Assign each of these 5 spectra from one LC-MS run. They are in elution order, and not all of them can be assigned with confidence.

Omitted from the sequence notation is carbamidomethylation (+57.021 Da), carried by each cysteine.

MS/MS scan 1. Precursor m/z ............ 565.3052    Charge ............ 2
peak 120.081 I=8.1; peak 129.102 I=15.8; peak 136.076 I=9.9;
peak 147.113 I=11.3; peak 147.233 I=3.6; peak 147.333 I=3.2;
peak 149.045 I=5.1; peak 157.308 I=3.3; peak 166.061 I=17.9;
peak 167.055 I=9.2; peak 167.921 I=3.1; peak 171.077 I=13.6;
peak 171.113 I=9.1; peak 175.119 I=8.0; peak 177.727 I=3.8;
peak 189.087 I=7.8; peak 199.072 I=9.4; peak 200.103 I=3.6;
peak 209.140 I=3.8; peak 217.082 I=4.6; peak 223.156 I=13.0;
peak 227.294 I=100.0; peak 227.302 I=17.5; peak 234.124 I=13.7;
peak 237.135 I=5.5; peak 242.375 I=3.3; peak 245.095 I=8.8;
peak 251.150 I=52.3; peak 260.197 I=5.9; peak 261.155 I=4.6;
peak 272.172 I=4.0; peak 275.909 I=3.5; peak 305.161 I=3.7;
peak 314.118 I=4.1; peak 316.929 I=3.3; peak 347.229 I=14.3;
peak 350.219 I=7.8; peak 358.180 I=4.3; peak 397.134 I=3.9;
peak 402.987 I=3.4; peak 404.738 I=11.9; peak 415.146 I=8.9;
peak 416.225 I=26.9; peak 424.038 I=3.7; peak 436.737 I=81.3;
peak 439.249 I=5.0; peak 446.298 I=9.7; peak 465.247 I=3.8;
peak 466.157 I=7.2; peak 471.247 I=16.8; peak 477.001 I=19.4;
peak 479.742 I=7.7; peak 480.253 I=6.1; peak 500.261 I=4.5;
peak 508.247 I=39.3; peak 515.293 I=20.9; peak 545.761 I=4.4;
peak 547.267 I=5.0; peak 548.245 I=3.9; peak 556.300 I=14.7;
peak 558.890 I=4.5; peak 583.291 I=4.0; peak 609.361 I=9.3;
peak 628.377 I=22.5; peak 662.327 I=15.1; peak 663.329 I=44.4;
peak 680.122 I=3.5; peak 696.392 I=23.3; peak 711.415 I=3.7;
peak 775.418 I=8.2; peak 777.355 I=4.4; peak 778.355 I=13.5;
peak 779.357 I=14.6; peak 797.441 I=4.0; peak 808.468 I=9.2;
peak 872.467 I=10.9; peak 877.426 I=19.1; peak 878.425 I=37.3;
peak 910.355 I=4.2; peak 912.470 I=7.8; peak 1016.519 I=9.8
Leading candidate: LGSPM[+15.9949]IVGSPR - confident
Explained peaks:
171.113 b(2)
175.119 y(1)
272.172 y(2)
358.180 PM[+15.9949]I internal
404.738 y(8)-CH4SO^2
416.225 y(4)
436.737 y(8)^2
471.247 y(9)-H2O^2
480.253 y(9)^2
515.293 y(5)
556.300 parent-H2O^2
628.377 y(6)
711.415 y(7)-CH4SO
775.418 y(7)
808.468 y(8)-CH4SO
872.467 y(8)
1016.519 y(10)

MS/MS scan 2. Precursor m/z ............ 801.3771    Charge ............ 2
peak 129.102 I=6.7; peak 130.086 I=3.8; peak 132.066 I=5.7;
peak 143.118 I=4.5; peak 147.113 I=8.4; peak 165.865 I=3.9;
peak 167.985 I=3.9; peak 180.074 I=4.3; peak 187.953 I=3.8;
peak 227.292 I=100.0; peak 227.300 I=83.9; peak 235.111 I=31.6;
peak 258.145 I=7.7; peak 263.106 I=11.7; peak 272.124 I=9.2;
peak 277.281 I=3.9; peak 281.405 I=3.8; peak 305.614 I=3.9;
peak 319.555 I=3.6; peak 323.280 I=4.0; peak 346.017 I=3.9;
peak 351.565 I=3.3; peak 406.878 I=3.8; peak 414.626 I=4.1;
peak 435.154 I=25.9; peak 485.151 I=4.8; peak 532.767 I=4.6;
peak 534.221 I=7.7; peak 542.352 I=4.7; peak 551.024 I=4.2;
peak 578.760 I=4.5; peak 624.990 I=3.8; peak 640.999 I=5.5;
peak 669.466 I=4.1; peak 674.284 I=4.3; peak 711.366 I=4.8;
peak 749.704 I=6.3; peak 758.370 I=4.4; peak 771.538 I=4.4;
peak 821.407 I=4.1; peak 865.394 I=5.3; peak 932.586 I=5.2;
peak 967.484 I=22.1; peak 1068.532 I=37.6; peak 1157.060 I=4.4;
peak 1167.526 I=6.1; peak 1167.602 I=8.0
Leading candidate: M[+31.9898]VGDVTGAQAYASTAK - tentative
Explained peaks:
129.102 y(1)-H2O
130.086 y(1)-NH3
147.113 y(1)
235.111 a(2)
258.145 VTG internal
263.106 b(2)
272.124 VGD internal
435.154 b(4)
534.221 b(5)
674.284 b(7)-H2O
711.366 y(7)
967.484 y(10)
1068.532 y(11)
1167.602 y(12)

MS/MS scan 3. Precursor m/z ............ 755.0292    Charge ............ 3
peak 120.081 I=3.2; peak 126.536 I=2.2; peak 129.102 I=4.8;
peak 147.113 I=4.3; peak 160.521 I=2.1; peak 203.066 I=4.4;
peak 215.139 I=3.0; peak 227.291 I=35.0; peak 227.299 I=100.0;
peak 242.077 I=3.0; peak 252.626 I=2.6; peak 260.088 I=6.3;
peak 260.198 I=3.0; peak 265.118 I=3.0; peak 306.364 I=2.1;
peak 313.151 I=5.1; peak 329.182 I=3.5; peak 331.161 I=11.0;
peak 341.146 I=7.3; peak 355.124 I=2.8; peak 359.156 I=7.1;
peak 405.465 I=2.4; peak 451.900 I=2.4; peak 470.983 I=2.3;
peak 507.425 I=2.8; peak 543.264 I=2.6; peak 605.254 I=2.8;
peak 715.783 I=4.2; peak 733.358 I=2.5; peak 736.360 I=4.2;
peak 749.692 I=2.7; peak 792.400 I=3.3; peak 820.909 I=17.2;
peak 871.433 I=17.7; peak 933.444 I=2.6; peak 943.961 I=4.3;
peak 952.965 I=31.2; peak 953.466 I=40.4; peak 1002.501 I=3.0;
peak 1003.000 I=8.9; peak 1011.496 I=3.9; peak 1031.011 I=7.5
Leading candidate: SDGVYTGLSTRN[+0.9840]QETYETLK - leaning
Explained peaks:
129.102 y(1)-H2O
147.113 y(1)
203.066 b(2)
242.077 b(3)-H2O
260.088 b(3)
260.198 y(2)
331.161 a(4)
341.146 b(4)-H2O
359.156 b(4)
605.254 b(6)-H2O
792.400 y(13)^2
820.909 y(14)^2
871.433 y(15)^2
943.961 y(16)-H2O^2
952.965 y(16)^2
953.466 y(16)^2 iso1
1002.501 y(17)^2
1011.496 y(8)
1031.011 y(18)^2

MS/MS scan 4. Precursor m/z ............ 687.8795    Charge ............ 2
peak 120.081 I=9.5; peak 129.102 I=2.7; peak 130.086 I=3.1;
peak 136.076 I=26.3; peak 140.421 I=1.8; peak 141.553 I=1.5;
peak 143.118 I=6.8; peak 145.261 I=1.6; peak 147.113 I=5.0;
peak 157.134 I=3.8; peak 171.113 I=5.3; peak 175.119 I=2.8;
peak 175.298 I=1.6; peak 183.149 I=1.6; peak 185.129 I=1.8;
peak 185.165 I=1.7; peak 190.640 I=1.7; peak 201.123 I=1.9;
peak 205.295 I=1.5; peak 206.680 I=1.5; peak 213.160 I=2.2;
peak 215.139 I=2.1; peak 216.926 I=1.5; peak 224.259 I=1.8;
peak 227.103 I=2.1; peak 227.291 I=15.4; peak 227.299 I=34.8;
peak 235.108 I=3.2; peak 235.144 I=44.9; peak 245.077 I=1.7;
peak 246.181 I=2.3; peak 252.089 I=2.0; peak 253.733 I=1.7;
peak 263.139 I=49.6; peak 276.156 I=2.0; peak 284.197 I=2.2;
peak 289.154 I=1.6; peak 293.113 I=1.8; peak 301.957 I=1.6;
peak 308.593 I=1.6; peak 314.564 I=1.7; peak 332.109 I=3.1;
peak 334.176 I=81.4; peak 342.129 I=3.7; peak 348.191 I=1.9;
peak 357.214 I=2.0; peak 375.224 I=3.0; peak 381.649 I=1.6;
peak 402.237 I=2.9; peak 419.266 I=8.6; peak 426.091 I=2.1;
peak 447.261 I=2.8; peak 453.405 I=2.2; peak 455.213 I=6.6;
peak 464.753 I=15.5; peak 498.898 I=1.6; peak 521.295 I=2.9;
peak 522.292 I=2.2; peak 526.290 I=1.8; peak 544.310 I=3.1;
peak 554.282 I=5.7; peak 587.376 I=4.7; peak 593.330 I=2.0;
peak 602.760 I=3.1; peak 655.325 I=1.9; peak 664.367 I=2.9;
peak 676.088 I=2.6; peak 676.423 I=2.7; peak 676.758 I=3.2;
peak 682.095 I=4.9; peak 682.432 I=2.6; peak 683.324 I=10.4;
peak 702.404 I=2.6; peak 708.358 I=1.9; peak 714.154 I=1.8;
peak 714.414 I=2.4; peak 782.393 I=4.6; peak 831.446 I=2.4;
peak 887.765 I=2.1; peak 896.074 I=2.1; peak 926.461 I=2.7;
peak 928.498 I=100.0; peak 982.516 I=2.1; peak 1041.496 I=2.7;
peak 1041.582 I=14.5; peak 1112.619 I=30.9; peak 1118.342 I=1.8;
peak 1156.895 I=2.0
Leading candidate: VYALPEDLVEVK - confident
Explained peaks:
129.102 y(1)-H2O
130.086 y(1)-NH3
136.076 imm(Y)
147.113 y(1)
157.134 AL-CO internal
185.129 AL internal
185.165 LV-CO internal
213.160 LV internal
227.103 PE internal
235.108 YA internal
235.144 a(2)
245.077 ED internal
246.181 y(2)
263.139 b(2)
334.176 b(3)
342.129 PED internal
348.191 YAL internal
357.214 y(3)-H2O
375.224 y(3)
419.266 a(4)
447.261 b(4)
455.213 LPED internal
464.753 y(8)^2
521.295 y(9)^2
544.310 b(5)
554.282 PEDLV internal
587.376 y(5)
683.324 PEDLVE internal
702.404 y(6)
831.446 y(7)
928.498 y(8)
982.516 b(9)-H2O
1041.582 y(9)
1112.619 y(10)

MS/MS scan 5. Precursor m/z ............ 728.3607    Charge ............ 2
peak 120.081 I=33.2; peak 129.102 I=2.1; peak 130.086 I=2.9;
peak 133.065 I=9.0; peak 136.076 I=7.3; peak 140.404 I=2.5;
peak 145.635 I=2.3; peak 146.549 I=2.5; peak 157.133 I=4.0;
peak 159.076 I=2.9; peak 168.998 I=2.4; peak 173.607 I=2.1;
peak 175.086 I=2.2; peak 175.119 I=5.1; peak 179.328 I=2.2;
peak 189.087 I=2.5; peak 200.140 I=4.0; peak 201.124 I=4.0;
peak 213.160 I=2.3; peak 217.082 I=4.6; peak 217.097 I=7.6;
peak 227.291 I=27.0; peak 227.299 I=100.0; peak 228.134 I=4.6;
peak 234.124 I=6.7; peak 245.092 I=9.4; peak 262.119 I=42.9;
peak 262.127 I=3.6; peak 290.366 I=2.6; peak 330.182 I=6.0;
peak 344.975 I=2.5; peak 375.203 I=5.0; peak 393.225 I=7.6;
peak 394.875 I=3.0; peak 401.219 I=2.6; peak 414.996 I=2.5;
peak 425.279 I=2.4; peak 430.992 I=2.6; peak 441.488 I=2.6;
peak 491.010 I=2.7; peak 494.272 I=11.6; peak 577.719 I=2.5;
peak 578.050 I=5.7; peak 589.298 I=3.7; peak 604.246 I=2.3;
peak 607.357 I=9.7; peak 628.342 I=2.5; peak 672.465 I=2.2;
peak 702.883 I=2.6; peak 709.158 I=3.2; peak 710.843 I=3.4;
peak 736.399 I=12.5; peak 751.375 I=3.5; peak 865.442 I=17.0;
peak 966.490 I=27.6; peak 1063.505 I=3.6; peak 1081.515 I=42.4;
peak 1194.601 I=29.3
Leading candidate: FNLDTEELTAFR - confident
Explained peaks:
120.081 imm(F)
175.119 y(1)
189.087 DT-CO internal
200.140 NL-CO internal
217.082 DT internal
228.134 NL internal
234.124 a(2)
245.092 b(2)-NH3
262.119 b(2)
375.203 b(3)
393.225 y(3)
494.272 y(4)
607.357 y(5)
736.399 y(6)
865.442 y(7)
966.490 y(8)
1081.515 y(9)
1194.601 y(10)

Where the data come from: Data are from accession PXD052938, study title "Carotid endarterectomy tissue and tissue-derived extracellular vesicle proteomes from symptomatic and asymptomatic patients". Species sampled: Homo sapiens. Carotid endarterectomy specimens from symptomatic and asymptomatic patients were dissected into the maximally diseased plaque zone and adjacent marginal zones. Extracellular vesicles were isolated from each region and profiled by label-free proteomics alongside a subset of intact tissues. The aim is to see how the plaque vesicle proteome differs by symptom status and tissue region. The protease here was trypsin. For these measurements the instrument was Orbitrap Exploris 480 and fragmentation was done by HCD.